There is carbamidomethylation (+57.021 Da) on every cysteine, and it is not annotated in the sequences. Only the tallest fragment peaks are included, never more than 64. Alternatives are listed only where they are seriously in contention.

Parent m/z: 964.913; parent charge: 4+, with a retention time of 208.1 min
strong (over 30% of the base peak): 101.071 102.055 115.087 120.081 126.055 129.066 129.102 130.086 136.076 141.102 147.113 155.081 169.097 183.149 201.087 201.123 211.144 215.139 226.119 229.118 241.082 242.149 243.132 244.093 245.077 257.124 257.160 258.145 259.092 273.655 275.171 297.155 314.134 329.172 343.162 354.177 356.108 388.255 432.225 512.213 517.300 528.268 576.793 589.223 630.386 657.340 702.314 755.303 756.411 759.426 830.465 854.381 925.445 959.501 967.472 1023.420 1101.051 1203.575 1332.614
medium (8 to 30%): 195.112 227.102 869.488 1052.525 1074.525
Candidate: VENMDIS[Phospho]DEEEGGAPPP[Oxidation]GS[Phospho]PQVLEEDEAELELQK (45%); or VENM[Oxidation]DIS[Phospho]DEEEGGAPPPGS[Phospho]PQVLEEDEAELELQK (35%)
The doubt is over which residue is modified.
Neutral mass: 3855.623 Da
Annotation (first sequence): 101.071: imm. Q, 102.055: imm. E, 129.102: y1-H2O, 130.086: y1-NH3, 147.113: y1, 201.123: a2, 226.119: internal GAP, 229.118: b2, 244.093: internal EGG, 257.160: y2-H2O, 258.145: y2-NH3, 275.171: y2, 343.162: b3, 388.255: y3, 517.300: y4, 589.223: b5, 630.386: y5, 702.314: b6, 759.426: y6, 830.465: y7, 959.501: y8, 1074.525: y9, 1203.575: y10, 1332.614: y11

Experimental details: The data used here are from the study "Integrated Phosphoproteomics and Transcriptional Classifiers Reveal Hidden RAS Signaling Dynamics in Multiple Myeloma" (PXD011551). The sample material stems from Homo sapiens. The proteins underwent trypsin digestion. The fragmentation method was HCD, and the measurements were made on Q Exactive Plus.